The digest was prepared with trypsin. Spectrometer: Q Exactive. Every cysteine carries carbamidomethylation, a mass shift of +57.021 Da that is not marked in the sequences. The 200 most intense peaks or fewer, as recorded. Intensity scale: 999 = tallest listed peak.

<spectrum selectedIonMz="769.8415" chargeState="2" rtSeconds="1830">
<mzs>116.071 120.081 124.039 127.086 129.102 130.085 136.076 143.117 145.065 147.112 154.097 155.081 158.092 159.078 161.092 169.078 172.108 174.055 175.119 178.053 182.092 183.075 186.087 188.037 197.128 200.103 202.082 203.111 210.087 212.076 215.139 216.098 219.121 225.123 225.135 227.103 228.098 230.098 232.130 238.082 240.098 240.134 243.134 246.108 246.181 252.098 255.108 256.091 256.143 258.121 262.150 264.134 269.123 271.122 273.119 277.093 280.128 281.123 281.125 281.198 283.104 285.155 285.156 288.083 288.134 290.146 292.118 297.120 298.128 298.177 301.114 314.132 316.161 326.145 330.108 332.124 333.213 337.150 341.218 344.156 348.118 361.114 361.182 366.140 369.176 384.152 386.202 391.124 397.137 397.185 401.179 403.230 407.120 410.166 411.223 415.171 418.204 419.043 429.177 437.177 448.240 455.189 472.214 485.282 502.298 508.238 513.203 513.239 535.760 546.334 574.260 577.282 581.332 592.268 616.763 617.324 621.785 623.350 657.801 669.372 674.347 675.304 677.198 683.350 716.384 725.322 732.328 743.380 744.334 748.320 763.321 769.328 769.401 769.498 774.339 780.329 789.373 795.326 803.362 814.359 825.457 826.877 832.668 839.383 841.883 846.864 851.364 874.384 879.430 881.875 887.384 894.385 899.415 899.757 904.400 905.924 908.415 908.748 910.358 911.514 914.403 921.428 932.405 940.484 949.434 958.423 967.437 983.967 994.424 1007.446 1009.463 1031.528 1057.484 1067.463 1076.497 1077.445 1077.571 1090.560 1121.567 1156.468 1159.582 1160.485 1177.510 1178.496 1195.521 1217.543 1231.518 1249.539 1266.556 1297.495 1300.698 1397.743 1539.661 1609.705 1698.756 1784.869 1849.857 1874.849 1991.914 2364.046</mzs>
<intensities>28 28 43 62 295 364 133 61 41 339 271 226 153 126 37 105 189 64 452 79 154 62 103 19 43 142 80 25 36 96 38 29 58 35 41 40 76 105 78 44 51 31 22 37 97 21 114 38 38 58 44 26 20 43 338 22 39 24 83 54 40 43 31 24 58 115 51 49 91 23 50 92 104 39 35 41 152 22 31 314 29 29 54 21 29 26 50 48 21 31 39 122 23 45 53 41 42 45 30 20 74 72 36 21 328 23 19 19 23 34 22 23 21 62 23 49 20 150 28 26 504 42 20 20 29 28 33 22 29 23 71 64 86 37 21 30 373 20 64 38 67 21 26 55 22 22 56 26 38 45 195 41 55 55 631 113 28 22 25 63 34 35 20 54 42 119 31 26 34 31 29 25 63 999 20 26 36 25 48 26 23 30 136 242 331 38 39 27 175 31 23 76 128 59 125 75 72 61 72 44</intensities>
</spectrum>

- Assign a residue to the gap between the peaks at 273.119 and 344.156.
  Delta = 71.037; match: alanine (A) (residue mass 71.037).

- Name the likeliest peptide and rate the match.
  ASNAQYDDGDVLDR - confident, 99%

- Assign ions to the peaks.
  - 175.12: y1
- 290.15: y2
- 403.23: y3
- 502.30: y4
- 617.32: y5
- 674.35: y6
- 789.37: y7
- 904.40: y8
- 1067.46: y9
- 1195.52: y10
- 1266.56: y11
- 159.08: b2
- 273.12: b3
- 344.16: b4
- 472.21: b5
- 1249.54: b12
- 158.09: y1-NH3
- 386.20: y3-NH3
- 1177.51: y10-H2O
- 1178.50: y10-NH3
- 725.32: y13-H2O²⁺
- 255.11: b3-H2O
- 256.09: b3-NH3
- 326.15: b4-H2O
- 455.19: b5-NH3
- 1231.52: b12-H2O
- 316.16: a4
- 172.11: int. AQ-CO
- 186.09: int. NA
- 200.10: int. AQ
- 202.08: int. SN
- 288.08: int. DDG
- 401.18: int. SNAQ
- 136.08: Imm-Y
Likely co-fragmented peptide: APAELVAPDGGSPDSR, 2+, precursor 769.88. Ions: b3 240.13, y2 262.15, b4 369.18, b6 581.33, y7 675.30, y9 887.38, y10 958.42, y11 1057.48